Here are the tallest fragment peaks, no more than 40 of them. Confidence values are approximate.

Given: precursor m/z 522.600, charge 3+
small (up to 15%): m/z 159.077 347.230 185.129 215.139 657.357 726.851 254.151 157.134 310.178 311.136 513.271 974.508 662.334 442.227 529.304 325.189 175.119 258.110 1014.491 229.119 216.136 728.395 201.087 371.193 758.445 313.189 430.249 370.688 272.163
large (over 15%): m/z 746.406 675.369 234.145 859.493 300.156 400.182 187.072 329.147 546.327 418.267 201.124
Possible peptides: {"LENEREELTAAYK": "fairly confident, 85%"}
PTMs: none | Backbone bonds with an ion: 3 of 12 | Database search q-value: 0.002 | From protein: Paramyosin (100174848, B3VTP0) | Residues: 458-470 | Taxon: Bombyx mori | Measured neutral mass: 1564.778 Da | Residues the ladder does not order: N3-A11, Y12-K13
Peak labels: a(2) at 215.139, y(2) at 310.178, y(11) 2+ at 662.334, y(12) 2+ at 726.851
Further peaks fit a co-eluting peptide: ADLAEQAISK/2 at m/z 523.28, with b(2) at 187.072, y(2) at 234.145, b(3) at 300.156, y(3) at 347.230, b(4) at 371.193, y(4) at 418.267, y(5) at 546.327, y(6) at 675.369, y(7) at 746.406, y(8) at 859.493

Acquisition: Biological source: Bombyx mori. Conditions of this sample: material: whole animal; time: pupa, day 3 post-pupation; stage: pupa. The sample was digested using trypsin. The fragmentation method was HCD, and the measurements were made on Orbitrap Exploris 480.